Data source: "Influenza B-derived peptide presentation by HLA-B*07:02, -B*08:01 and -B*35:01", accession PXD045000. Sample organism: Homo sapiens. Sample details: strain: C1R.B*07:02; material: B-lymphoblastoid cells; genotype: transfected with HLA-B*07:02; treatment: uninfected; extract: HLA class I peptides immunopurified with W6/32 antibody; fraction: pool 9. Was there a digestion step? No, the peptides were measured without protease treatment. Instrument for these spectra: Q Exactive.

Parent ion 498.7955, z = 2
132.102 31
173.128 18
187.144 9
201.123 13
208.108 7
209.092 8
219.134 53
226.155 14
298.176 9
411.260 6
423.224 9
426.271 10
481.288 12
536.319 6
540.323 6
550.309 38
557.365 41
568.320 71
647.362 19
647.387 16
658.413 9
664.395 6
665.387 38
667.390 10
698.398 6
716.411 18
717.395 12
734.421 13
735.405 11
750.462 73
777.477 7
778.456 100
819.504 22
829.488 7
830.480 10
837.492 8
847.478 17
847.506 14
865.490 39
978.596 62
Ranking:
  RPAGVSPLSL (confidence 0.90)
Modifications: none
Molecular formula: C44H77N13O13
Precursor error: +0.1 ppm
Intensity explained: 56%
Observed mass: 995.576 Da
Matched peaks: 132.102 [y1 +L], 219.134 [y2 +S], 481.288 [b5], 568.320 [b6 +S], 778.456 [b8 +PL], 865.490 [b9 +S], 201.123 [y2-H2O], 411.260 [y4-H2O], 550.309 [b6-H2O], 647.362 [b7-H2O], 847.478 [b9-H2O], 540.323 [a6], 750.462 [a8], 837.492 [a9], 298.176 [SPL internal]